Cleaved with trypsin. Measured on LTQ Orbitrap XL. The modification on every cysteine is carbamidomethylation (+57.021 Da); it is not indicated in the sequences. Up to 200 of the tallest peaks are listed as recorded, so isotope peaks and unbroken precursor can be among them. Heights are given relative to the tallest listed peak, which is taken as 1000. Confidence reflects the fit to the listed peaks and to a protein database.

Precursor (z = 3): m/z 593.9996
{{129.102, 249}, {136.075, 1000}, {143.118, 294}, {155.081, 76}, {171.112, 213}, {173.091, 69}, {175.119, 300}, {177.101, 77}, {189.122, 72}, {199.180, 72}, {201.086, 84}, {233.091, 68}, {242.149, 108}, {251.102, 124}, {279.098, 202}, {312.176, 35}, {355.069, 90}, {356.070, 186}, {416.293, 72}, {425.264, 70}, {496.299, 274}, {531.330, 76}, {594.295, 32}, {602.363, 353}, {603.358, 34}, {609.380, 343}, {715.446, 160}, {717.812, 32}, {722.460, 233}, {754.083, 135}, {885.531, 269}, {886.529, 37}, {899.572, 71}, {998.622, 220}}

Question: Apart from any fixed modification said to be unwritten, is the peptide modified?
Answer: No modification to report.

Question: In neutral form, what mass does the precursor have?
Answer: 1778.977 Da, which is the difference m/z − 1.00728 multiplied by 3.

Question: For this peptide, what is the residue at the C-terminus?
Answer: Arginine, symbol R.

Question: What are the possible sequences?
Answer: YDLQYVLYLLALHR, near certain

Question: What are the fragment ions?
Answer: 136.08: immonium Y | 609.38: y5 | 175.12: y1 | 496.30: y4 | 885.53: y7 | 722.46: y6 | 998.62: y8 | 279.10: b2 | 251.10: a2 | 242.15: LQ internal | 425.26: y3 | 886.53: y7 isotope | 312.18: y2

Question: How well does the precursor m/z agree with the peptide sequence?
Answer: m/z calculated: 593.9979. Resulting error: +2.8 ppm.

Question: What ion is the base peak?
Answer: Assignment for m/z 136.075: immonium Y, i.e. the immonium ion of tyrosine.

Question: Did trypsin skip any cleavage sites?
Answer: Count: 0.

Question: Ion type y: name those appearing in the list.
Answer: y1, y2, y3, y4, y5, y6, y7 and y8.